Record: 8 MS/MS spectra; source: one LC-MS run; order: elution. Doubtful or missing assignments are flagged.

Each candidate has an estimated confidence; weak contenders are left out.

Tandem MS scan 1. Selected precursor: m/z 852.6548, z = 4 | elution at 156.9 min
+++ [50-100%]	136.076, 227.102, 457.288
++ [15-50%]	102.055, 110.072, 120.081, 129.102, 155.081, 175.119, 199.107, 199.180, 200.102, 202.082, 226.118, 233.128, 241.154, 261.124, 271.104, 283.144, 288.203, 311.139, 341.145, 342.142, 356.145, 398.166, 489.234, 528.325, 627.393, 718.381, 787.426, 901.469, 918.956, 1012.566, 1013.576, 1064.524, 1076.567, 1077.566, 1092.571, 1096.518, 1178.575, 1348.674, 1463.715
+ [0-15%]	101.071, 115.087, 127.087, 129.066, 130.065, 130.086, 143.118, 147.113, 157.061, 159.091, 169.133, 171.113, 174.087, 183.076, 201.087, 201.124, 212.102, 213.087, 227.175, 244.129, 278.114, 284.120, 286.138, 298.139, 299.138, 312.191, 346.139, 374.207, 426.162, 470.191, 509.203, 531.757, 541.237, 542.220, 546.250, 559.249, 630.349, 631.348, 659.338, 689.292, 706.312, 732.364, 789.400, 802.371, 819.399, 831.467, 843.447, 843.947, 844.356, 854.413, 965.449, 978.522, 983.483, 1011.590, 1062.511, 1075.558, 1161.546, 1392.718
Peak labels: 175.119 (y1+ +R), 457.288 (y4+ +PGK), 528.325 (y5+ +A), 627.393 (y6+ +V), 787.426 (y7+ +C[Carbamidomethyl]), 901.469 (y8+ +N), 1064.524 (y9+ +Y), 1178.575 (y10+ +N), 1348.674 (y12+ +GI), 1463.715 (y13+ +D), 732.364 (y13++), 918.956 (y16++ +PYL), 983.483 (y17++ +E), 1096.518 (y19++ +PE), 202.082 (b2+ +NS), 559.249 (b6+), 706.312 (b7+ +F), 819.399 (b8+ +L), 1161.546 (y10-NH3+), 271.104 (b3-H2O+), 342.142 (b4-H2O+), 541.237 (b6-H2O+), 542.220 (b6-NH3+), 689.292 (b7-NH3+), 802.371 (b8-NH3+), 174.087 (a2+), 261.124 (a3+), 127.087 (int. GP-CO), 143.118 (int. LG-CO), 155.081 (int. GP), 171.113 (int. LG), 199.107 (int. PE-CO), 200.102 (int. AQ), 212.102 (int. NP), 226.118 (int. APG), 227.102 (int. PE), 278.114 (int. NY), 286.138 (int. LDG), 341.145 (int. PEN), 356.145 (int. PEE), 374.207 (int. PYL), 398.166 (int. GPEN), 470.191 (int. ENPE), 489.234 (int. PYLD), 659.338 (int. PYLDGI), 101.071 (imm. Q), 102.055 (imm. E), 120.081 (imm. F), 136.076 (imm. Y)
Proposed sequence: NSSAQAFLGPENPEEPYLDGINYNC[Carbamidomethyl]VAPGKR, 99%
Elemental formula: C148H223N41O50S
From protein: Structural maintenance of chromosomes protein 1A (SMC1A, Q14683)

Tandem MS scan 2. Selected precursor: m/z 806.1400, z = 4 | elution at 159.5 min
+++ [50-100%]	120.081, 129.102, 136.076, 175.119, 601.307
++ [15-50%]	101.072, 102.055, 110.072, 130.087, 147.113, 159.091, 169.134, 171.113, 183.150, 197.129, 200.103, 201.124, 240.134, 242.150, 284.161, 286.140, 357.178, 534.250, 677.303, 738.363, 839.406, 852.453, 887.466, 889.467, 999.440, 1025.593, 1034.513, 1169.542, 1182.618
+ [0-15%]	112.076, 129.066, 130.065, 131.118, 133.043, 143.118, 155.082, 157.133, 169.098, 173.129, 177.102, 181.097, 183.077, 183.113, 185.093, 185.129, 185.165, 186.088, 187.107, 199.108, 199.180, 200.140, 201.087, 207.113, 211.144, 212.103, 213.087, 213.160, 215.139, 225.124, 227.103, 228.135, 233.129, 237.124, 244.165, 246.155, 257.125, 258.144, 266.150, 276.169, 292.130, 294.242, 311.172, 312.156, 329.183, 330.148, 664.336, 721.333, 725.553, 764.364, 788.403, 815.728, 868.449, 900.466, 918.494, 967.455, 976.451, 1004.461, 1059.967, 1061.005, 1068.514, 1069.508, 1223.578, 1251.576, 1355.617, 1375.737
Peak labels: 175.119 (y1+ +R), 601.307 (y5+), 738.363 (y6+ +H), 839.406 (y7+ +T), 999.440 (y8+ +C[Carbamidomethyl]), 1169.542 (y10+ +GL), 1355.617 (y11+ +W), 1004.461 (y17++), 815.728 (y21+++), 286.140 (b3+ +GDL), 357.178 (b4+ +A), 721.333 (y6-NH3+), 1059.967 (y18-NH3++), 258.144 (a3+), 329.183 (a4+), 257.125 (int. AQG), 266.150 (int. SPV-H2O), 284.161 (int. SPV), 292.130 (int. GFS), 101.072 (imm. Q), 102.055 (imm. E), 110.072 (imm. H), 120.081 (imm. F), 133.043 (imm. C(cam)), 159.091 (imm. W)
Proposed sequence: GDLAQGFSPVIQGHTDELWGLC[Carbamidomethyl]THPSQNR with an M+1 precursor, 90%
Elemental formula: C139H210N42O45S
From protein: Echinoderm microtubule-associated protein-like 3 (EML3, Q32P44)

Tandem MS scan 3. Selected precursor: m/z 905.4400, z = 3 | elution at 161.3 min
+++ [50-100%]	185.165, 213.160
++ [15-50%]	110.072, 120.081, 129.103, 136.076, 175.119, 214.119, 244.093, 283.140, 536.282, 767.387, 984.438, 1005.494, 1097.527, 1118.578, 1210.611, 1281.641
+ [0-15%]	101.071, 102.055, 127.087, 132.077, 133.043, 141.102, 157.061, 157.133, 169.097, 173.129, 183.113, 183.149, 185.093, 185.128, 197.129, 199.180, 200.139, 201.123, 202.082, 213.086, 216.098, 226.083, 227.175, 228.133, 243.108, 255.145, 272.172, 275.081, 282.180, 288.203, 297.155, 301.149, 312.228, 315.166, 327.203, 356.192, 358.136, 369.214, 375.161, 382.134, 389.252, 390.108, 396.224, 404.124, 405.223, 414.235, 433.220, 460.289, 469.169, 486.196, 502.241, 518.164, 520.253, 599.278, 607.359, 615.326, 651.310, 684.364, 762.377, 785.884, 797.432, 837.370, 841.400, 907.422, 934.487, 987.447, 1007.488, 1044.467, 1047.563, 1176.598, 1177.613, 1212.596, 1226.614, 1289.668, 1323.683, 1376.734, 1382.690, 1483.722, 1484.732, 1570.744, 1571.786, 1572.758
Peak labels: 175.119 (y1+ +R), 288.203 (y2+ +L), 389.252 (y3+ +T), 460.289 (y4+ +A), 607.359 (y5+ +F), 767.387 (y6+ +C[Carbamidomethyl]), 1005.494 (y8+ +TH), 1118.578 (y9+ +L), 1281.641 (y10+ +Y), 1382.690 (y11+ +T), 785.884 (y13++ +ST), 987.447 (y16++ +C[Carbamidomethyl]DQ), 1044.467 (y17++ +N), 213.160 (b2+ +VL), 312.228 (b3+ +V), 841.400 (y14-NH3++), 185.165 (a2+), 173.129 (int. SL-CO), 183.113 (int. SL-H2O), 200.139 (int. LN-CO), 201.123 (int. SL), 202.082 (int. NS), 214.119 (int. VN), 216.098 (int. QS), 228.133 (int. LN), 244.093 (int. DQ), 275.081 (int. NC[Carbamidomethyl]), 283.140 (int. VNS-H2O), 297.155 (int. NSL-H2O), 301.149 (int. VNS), 315.166 (int. NSL), 327.203 (int. LVN), 390.108 (int. NC[Carbamidomethyl]D), 404.124 (int. C[Carbamidomethyl]DQ), 414.235 (int. LVNS), 518.164 (int. NC[Carbamidomethyl]DQ), 101.071 (imm. Q), 110.072 (imm. H), 120.081 (imm. F), 133.043 (imm. C(cam)), 136.076 (imm. Y)
Proposed sequence: VLVNSLNC[Carbamidomethyl]DQSTTYLTHC[Carbamidomethyl]FATLR with an M+1 precursor, 80%; else VLVN[Deamidated]SLNC[Carbamidomethyl]DQSTTYLTHC[Carbamidomethyl]FATLR, 10%
From protein: Dedicator of cytokinesis protein 8 (DOCK8, Q8NF50)

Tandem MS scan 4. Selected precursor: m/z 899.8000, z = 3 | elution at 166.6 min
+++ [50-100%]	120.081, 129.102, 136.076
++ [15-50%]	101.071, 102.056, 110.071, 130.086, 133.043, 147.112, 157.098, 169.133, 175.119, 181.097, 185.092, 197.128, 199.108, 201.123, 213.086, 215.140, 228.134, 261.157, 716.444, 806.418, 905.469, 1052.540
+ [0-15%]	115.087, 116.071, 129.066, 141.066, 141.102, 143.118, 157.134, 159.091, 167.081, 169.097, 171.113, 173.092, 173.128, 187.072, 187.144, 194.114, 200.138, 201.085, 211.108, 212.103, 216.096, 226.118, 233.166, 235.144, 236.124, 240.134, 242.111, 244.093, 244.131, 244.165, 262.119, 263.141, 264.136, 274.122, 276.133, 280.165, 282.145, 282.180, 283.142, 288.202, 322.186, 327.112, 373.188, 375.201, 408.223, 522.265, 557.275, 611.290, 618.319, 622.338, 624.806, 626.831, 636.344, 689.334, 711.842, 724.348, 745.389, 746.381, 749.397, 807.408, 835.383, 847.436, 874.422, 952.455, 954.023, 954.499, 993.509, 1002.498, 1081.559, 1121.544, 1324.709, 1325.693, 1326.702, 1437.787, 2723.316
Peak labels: 147.112 (y1+ +K), 261.157 (y2+ +N), 408.223 (y3+ +F), 522.265 (y4+ +N), 749.397 (y6+ +NL), 375.201 (y6++), 806.418 (y7+ +G), 905.469 (y8+ +V), 1052.540 (y9+ +F), 129.102 (y1-H2O+), 130.086 (y1-NH3+), 244.131 (y2-NH3+), 618.319 (y5-NH3+), 240.134 (b2-NH3+), 120.081 (b2-H2O++), 1081.559 (b10-NH3+), 626.831 (b12-H2O++), 101.071 (imm. Q), 102.056 (imm. E)
Proposed sequence: KQKVEGTEPTTAFN[Deamidated]LFVGNLNFNK, 60%; else KQ[Deamidated]KVEGTEPTTAFNLFVGNLNFNK, 25%
From protein: Nucleolin (NCL, P19338)

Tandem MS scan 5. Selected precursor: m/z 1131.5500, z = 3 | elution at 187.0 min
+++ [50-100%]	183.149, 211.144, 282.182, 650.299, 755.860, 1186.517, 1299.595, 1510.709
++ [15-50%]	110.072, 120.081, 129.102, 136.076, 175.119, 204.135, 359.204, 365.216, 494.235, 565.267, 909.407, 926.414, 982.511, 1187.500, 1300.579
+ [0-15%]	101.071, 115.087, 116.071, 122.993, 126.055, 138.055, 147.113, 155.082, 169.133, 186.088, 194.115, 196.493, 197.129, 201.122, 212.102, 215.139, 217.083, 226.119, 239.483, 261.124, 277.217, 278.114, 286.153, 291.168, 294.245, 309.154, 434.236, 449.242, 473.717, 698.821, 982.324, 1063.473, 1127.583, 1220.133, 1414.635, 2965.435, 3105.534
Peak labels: 147.113 (y1+ +K), 204.135 (y2+ +G), 291.168 (y3+ +S), 449.242 (y5+ +SA), 926.414 (y9+), 1510.709 (y14+), 755.860 (y14++), 494.235 (b4+), 565.267 (b5+ +A), 909.407 (b8+ +SQE), 1186.517 (b10+ +YN), 1299.595 (b11+ +I), 650.299 (b11++), 698.821 (b12++ +P), 129.102 (y1-H2O+), 183.149 (int. IP-CO), 201.122 (int. SL), 211.144 (int. IP), 212.102 (int. PN), 278.114 (int. YN), 282.182 (int. PIA), 309.154 (int. PPN), 101.071 (imm. Q), 110.072 (imm. H), 120.081 (imm. F), 136.076 (imm. Y)
Proposed sequence: HDQIASQEYNIPIATSLPPNYLSFQDSASGK with an M+1 precursor, 85%
Elemental formula: C150H227N39O51
From protein: Dedicator of cytokinesis protein 10 (DOCK10, Q96BY6)

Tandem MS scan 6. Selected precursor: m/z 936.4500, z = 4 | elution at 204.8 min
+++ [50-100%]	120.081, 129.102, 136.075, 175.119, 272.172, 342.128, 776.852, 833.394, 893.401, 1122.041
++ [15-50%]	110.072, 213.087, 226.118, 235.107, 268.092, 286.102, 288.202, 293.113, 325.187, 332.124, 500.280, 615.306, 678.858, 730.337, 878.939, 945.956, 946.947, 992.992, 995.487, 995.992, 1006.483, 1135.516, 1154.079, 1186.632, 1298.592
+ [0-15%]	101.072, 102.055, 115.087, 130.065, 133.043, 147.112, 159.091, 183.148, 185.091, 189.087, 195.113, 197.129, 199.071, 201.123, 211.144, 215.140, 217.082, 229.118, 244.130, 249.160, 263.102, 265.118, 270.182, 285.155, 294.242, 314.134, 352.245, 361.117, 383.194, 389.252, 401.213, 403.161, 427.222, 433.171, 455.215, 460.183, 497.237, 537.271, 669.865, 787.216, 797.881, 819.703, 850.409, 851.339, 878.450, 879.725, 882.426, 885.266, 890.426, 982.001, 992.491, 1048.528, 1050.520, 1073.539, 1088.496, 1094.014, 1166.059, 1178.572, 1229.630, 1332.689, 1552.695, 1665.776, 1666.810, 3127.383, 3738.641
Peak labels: 175.119 (y1+ +R), 272.172 (y2+ +P), 401.213 (y3+ +E), 500.280 (y4+ +V), 615.306 (y5+ +D), 730.337 (y6+ +D), 893.401 (y7+ +Y), 1006.483 (y8+ +L), 1135.516 (y9+ +E), 1298.592 (y10+ +Y), 537.271 (b6+), 1552.695 (b14+), 776.852 (b14++), 1665.776 (b15+ +I), 833.394 (b15++), 945.956 (b17++ +PQ), 995.487 (b18++ +V), 1166.059 (b21++ +PDE), 455.215 (b9-H2O++), 183.148 (int. IP-CO), 185.091 (int. PD-CO), 197.129 (int. VP), 201.123 (int. DI-CO), 211.144 (int. IP), 213.087 (int. PD), 226.118 (int. QP), 229.118 (int. DI), 265.118 (int. YE-CO), 293.113 (int. YE), 325.187 (int. PQV), 342.128 (int. PED), 101.072 (imm. Q), 102.055 (imm. E), 110.072 (imm. H), 120.081 (imm. F), 136.075 (imm. Y), 995.992 (b18++ M+1)
Proposed sequence: SAAGLHFQDRQPEDIPQVPDEIYELYDDVEPR with an M+1 precursor, 90%
Elemental formula: C165H245N43O57
From protein: PML-RARA-regulated adapter molecule 1 (PRAM1, Q96QH2)

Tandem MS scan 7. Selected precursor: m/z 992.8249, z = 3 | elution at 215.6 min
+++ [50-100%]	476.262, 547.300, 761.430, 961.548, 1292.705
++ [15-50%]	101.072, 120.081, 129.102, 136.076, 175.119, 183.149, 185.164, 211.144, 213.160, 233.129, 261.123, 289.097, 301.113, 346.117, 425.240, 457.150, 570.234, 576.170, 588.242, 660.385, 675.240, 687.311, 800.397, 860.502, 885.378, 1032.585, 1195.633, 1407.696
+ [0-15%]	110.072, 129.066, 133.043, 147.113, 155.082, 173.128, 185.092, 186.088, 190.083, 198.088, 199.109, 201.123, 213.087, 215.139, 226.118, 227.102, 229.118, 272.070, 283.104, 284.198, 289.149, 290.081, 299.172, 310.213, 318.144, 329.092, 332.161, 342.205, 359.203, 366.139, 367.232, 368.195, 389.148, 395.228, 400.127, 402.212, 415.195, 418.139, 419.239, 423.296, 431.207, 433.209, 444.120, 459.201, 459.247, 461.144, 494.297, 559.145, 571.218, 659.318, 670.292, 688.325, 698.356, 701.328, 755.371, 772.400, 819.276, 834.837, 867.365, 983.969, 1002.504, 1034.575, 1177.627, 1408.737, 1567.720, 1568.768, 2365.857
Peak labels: 175.119 (y1+ +R), 419.239 (y3+ +PF), 476.262 (y4+ +G), 547.300 (y5+ +A), 660.385 (y6+ +L), 761.430 (y7+ +T), 860.502 (y8+ +V), 961.548 (y9+ +T), 1032.585 (y10+ +A), 1292.705 (y12+ +PY), 983.969 (y18++), 213.160 (b2+ +IV), 342.205 (b3+ +E), 687.311 (b6+ +C[Carbamidomethyl]QG), 800.397 (b7+ +L), 402.212 (y3-NH3+), 1177.627 (y11-H2O+), 670.292 (b6-NH3+), 185.164 (a2+), 659.318 (a6+), 772.400 (a7+), 129.066 (int. AG), 155.082 (int. GP), 173.128 (int. TV-CO), 183.149 (int. LP-CO), 185.092 (int. DP-CO), 186.088 (int. QG), 201.123 (int. TV), 211.144 (int. LP), 213.087 (int. DP), 215.139 (int. TL), 226.118 (int. AGP), 229.118 (int. VE), 233.129 (int. PY-CO), 261.123 (int. PY), 272.070 (int. EC[Carbamidomethyl]-H2O), 289.097 (int. C[Carbamidomethyl]Q), 290.081 (int. EC[Carbamidomethyl]), 299.172 (int. QGL), 301.113 (int. N[Deamidated]GQ), 310.213 (int. PIV), 332.161 (int. PYA), 346.117 (int. C[Carbamidomethyl]QG), 389.148 (int. VEC[Carbamidomethyl]), 400.127 (int. EC[Carbamidomethyl]Q-H2O), 418.139 (int. EC[Carbamidomethyl]Q), 423.296 (int. LPIV), 425.240 (int. PIVN[Deamidated]), 433.209 (int. PYAT), 459.201 (int. C[Carbamidomethyl]QGL), 461.144 (int. N[Deamidated]GQC[Carbamidomethyl]), 101.072 (imm. Q), 120.081 (imm. F), 133.043 (imm. C(cam)), 136.076 (imm. Y)
Proposed sequence: IVEC[Carbamidomethyl]QGLPIVN[Deamidated]GQC[Carbamidomethyl]DPYATVTLAGPFR, 90%; else IVEC[Carbamidomethyl]QGLPIVNGQ[Deamidated]C[Carbamidomethyl]DPYATVTLAGPFR, 10%
Elemental formula: C131H206N34O41S2
From protein: Ras GTPase-activating protein 3 (RASA3, Q14644)

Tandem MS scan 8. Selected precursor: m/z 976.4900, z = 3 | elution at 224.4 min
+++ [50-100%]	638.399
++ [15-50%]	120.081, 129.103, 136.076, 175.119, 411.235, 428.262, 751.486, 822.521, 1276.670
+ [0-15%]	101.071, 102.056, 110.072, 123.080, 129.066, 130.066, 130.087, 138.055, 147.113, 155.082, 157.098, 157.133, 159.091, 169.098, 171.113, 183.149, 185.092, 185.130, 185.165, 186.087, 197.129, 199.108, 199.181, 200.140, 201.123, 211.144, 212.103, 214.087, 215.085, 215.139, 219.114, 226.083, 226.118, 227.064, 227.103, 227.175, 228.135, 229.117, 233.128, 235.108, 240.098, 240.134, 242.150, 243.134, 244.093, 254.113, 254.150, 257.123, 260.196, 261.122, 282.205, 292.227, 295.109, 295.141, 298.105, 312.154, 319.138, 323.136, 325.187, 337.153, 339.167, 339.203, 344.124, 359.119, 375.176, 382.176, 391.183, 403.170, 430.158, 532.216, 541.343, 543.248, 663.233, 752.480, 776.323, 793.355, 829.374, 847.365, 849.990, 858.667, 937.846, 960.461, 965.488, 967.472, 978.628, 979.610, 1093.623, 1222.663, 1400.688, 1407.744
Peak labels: 175.119 (y1+ +R), 428.262 (y4+ +PGV), 541.343 (y5+ +L), 638.399 (y6+ +P), 751.486 (y7+ +I), 822.521 (y8+ +A), 978.628 (y10+ +GV), 1093.623 (y11+ +D), 1222.663 (y12+ +E), 1407.744 (y14+ +GQ), 793.355 (b7+), 411.235 (y4-NH3+), 215.085 (b2-H2O+), 344.124 (b3-H2O+), 663.233 (b6-NH3+), 776.323 (b7-NH3+), 847.365 (b8-NH3+), 960.461 (b9-NH3+), 129.066 (int. AG), 129.103 (int. GV-CO), 155.082 (int. PG), 157.098 (int. GV), 157.133 (int. LA-CO), 171.113 (int. VA), 183.149 (int. IP-CO), 185.130 (int. LA), 186.087 (int. GQ), 199.181 (int. LI-CO), 200.140 (int. NL-CO), 201.123 (int. ID-CO), 211.144 (int. IP), 227.175 (int. LI), 228.135 (int. NL), 229.117 (int. ID), 244.093 (int. DQ), 254.150 (int. PGV), 257.123 (int. AGQ), 319.138 (int. FGN), 359.119 (int. DQD), 430.158 (int. DQDA), 101.071 (imm. Q), 102.056 (imm. E), 120.081 (imm. F)
Proposed sequence: MTEFGNLALIDQDAGQEDGVAIPLPGVR with an M+1 precursor, 45%; else MTEFGNLALIDQ[Deamidated]DAGQEDGVAIPLPGVR, 30%; else MTEFGNLALIDQDAGQ[Deamidated]EDGVAIPLPGVR, 10%
From protein: Periodic tryptophan protein 2 homolog (PWP2, Q15269)

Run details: The sample comes from Homo sapiens. The protease here was trypsin. These are HCD spectra.